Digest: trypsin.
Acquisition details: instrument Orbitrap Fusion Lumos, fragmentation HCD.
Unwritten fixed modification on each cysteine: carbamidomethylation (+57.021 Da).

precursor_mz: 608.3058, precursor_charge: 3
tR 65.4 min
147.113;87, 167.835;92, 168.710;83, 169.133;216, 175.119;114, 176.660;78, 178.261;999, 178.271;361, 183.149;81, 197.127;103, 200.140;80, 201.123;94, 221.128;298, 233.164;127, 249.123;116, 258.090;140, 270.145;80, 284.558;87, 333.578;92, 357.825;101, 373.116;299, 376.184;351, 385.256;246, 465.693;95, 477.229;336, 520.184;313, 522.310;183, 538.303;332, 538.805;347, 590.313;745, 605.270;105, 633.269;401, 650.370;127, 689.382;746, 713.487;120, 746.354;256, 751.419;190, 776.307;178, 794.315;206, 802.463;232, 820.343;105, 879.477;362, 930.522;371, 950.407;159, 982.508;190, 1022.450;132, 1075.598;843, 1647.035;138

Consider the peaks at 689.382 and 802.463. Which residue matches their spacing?
With a residue mass of 113.084, leucine or isoleucine (L/I) matches the gap of 113.081.

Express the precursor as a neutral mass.
Result 1821.896 Da; calc: (m/z − 1.00728) × 3.

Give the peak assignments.
147.113	y1
221.128	a2
249.123	b2
376.184	y4
477.229	y5
590.313	y6
689.382	y7
776.307	b7-H2O
794.315	b7
802.463	y8
930.522	y10
950.407	b9

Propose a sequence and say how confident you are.
TFEEDTAVGAIVLTGGDK (confidence 99%)

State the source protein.
Enoyl-CoA hydratase, mitochondrial (ECHS1, A0A096NSZ6, Papio anubis), residues 36 to 53.

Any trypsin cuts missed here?
No missed sites.

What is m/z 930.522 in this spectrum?
The identity of the m/z 930.522 peak is y10: the last 10 residues (GAIVLTGGDK), charge 1+.